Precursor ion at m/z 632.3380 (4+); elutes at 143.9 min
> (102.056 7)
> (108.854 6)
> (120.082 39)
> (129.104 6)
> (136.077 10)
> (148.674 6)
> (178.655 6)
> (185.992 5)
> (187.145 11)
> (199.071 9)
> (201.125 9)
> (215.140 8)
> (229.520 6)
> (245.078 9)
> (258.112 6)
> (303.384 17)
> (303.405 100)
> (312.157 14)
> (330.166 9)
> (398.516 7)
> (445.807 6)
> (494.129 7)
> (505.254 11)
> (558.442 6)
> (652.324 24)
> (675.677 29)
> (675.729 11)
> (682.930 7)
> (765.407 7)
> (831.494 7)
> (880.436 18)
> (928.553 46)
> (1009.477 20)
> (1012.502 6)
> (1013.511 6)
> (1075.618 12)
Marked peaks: y(8) = 831.494, y(9) = 928.553, y(10) = 1075.618, b(4) = 505.254, b(5) = 652.324, b(6) = 765.407, b(7) = 880.436, b(8) = 1009.477, y(1)-H2O = 129.104, int IES-H2O = 312.157, int IES = 330.166, immonium E = 102.056, immonium F = 120.082, immonium Y = 136.077
Interpretation: ARNYFIDEIESIFPGLSLADKK (probable)
Formula: C116H180N28O35
Calculated monoisotopic mass: 2525.3166 Da
Explained intensity: 45%
Bond coverage: 8 of 21
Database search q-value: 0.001
Source protein: MICOS complex subunit Mic60 (Mitofilin, P91928)
Position in protein: 359-380
Residues the ladder does not order: A1-Y4, I9-I12, G15-K22

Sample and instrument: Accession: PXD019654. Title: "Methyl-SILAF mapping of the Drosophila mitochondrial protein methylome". The analysed material came from Drosophila melanogaster. The proteins were cleaved with trypsin. The experiment used HCD for fragmentation.